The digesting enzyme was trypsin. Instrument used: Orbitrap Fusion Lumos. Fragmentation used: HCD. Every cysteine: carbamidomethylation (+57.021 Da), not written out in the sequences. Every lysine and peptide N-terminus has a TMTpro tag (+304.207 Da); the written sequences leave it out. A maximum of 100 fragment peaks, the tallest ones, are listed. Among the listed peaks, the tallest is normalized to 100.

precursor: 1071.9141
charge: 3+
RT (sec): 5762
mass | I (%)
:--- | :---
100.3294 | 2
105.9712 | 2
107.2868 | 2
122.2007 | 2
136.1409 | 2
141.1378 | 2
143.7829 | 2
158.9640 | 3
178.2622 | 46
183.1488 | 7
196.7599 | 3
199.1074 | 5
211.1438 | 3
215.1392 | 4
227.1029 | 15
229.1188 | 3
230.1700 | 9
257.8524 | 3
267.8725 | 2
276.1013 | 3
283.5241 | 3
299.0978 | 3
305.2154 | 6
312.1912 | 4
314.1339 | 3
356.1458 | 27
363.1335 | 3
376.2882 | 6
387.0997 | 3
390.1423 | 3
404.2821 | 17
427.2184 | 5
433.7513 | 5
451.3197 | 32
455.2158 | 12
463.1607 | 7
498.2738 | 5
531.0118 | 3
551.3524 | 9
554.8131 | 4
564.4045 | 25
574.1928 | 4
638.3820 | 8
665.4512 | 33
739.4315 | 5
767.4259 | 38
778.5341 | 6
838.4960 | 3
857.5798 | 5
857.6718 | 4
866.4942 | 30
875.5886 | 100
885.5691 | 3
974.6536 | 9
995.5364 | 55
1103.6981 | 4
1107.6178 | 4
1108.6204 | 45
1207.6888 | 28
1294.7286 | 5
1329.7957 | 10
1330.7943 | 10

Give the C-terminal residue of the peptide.
Lysine (K)

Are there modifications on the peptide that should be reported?
Yes, specifically oxidation on M12.

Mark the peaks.
875.5886 y5, 995.5364 b6, 1108.6204 b7, 767.4259 b4, 665.4512 y3, 451.3197 y1, 866.4942 b5, 1207.6888 b8, 356.1458 PEE internal, 564.4045 y2, 404.2821 b1, 227.1029 PE internal, 455.2158 PEEV internal, 1330.7943 y9 M+1, 1329.7957 y9, 974.6536 y6, 551.3524 b2, 638.3820 b3, 183.1488 PI-CO internal, 463.1607 SNNM(+15.99) internal, 778.5341 y4, 376.2882 a1, 305.2154 whole tag, 1294.7286 b9, 739.4315 a4, 857.5798 y5-H2O, 199.1074 PE-CO internal, 1103.6981 y7, 215.1392 IT internal, 312.1912 PIT internal, 838.4960 a5, 363.1335 M(+15.99)QS internal, 211.1438 PI internal, 390.1423 NM(+15.99)Q internal, 229.1188 EV internal, 314.1339 SPE internal, 276.1013 M(+15.99)Q internal

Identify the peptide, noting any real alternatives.
VFSEVELVSNNM(+15.99)QSPEEVPITLK - 0.99

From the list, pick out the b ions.
b1, b2, b3, b4, b5, b6, b7, b8 and b9.

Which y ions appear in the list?
y1, y2, y3, y4, y5, y6, y7 and y9.

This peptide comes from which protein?
Dipeptidase 1 (Dpep1, P31428), residues 349 to 371.

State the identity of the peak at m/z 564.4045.
The peak at m/z 564.4045 is y2: the last 2 residues (LK), charge 1+.